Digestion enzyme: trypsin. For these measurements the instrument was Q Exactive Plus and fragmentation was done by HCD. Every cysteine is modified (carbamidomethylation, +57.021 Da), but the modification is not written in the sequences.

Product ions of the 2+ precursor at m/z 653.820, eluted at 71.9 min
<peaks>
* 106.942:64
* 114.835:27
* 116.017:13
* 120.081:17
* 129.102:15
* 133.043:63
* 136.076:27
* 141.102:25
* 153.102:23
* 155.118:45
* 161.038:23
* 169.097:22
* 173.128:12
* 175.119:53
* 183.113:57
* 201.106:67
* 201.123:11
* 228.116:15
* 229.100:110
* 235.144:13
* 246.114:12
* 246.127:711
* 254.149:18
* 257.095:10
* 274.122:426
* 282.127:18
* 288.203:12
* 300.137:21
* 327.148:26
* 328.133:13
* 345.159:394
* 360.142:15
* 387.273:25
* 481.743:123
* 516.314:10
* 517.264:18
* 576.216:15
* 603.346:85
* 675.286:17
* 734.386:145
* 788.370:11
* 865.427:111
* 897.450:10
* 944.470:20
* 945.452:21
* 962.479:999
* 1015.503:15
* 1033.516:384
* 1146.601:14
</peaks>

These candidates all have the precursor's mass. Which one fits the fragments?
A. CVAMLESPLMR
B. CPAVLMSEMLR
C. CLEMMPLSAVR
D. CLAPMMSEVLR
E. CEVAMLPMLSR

The answer is D, CLAPMMSEVLR. b and y ions that find a matching peak: 2 for A, 3 for B, 5 for C, 14 for D and 2 for E.

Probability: 99%
Assignments: y(1) at 175.119 | y(2) at 288.203 | y(3) at 387.273 | y(4) at 516.314 | y(5) at 603.346 | y(6) at 734.386 | y(7) at 865.427 | y(8) at 962.479 | y(8)++ at 481.743 | y(9) at 1033.516 | y(9)++ at 517.264 | y(10) at 1146.601 | b(2) at 274.122 | b(3) at 345.159 | y(8)-H2O at 944.470 | y(8)-NH3 at 945.452 | y(9)-H2O at 1015.503 | b(3)-H2O at 327.148 | a(1) at 133.043 | a(2) at 246.127 | AP-CO internal at 141.102 | AP internal at 169.097 | PM-CO internal at 201.106 | PM internal at 229.100 | APM internal at 300.137 | PMM internal at 360.142 | PMMSE internal at 576.216 | PMMSEV internal at 675.286